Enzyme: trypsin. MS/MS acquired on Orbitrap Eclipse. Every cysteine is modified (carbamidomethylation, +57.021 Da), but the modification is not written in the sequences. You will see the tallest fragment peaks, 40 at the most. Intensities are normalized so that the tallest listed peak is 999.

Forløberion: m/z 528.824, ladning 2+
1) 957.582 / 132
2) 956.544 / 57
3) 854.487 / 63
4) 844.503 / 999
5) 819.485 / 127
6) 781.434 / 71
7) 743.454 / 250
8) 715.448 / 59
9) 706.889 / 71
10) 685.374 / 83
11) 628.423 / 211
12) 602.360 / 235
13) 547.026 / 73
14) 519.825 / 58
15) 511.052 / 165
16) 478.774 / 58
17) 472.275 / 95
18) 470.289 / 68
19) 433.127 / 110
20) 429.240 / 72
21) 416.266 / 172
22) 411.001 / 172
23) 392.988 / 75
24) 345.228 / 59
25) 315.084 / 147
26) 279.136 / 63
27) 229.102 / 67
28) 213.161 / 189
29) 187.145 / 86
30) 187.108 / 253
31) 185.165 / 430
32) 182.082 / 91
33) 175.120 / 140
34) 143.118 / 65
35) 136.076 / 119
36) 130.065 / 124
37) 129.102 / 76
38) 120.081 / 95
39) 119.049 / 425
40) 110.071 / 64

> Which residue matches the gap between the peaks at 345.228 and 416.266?
The gap amounts to 71.038; the matching residue is alanine (A) at residue mass 71.037.

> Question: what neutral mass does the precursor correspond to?
1055.633 Da; that is (m/z − 1.00728) times 2.

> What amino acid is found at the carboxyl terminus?
Arginine, R.

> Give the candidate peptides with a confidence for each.
VLTDVLAVAR
Conf.: confident

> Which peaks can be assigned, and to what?
844.50 -> y8, 185.17 -> a2, 743.45 -> y7, 628.42 -> y6, 213.16 -> b2, 416.27 -> y4, 175.12 -> y1, 957.58 -> y9, 429.24 -> b4, 470.29 -> y9-H2O 2+, 345.23 -> y3, 519.83 -> precursor-H2O 2+

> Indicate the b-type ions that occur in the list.
b2 and b4.

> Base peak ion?
m/z 844.503 is due to y8, that is, the last 8 residues (TDVLAVAR), charge 1+.

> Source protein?
8-amino-7-oxononanoate synthase 1 (bioF1, P9WQ87), residues 376 to 385.